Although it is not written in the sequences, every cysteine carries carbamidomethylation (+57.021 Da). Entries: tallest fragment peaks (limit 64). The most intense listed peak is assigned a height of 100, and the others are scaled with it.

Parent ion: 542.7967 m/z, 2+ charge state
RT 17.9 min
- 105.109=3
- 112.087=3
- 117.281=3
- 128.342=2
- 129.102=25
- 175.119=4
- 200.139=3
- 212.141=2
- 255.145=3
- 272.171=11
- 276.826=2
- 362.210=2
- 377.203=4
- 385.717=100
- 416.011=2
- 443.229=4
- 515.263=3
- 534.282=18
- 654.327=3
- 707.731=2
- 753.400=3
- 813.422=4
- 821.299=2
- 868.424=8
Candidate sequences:
#1 AKDVRENPR [99%]
Calculated monoisotopic mass: 1083.5785 Da; Protein match: Hypoxia up-regulated protein 1 (HYOU1, Q9Y4L1); Position in protein: 296-304; Species: Homo sapiens; Neutral mass: 1083.579 Da; Residues whose order the peaks leave open: A1-K2, V4-R5, E6-N7
Peaks accounted for: 112.087: R-NH3 immonium, 175.119: y1, 200.139: b2, 255.145: y2-NH3, 272.171: y2, 377.203: y6-NH3 2+, 385.717: y6 2+, 443.229: y7 2+, 515.263: y4, 534.282: precursor-NH3 2+, 654.327: y5-NH3, 753.400: y6-NH3, 813.422: b7, 868.424: y7-NH3

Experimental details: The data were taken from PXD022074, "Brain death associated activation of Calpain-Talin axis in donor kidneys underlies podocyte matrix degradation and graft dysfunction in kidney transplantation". Species: Homo sapiens. Proteolysis: trypsin. The spectra were recorded on Q Exactive HF.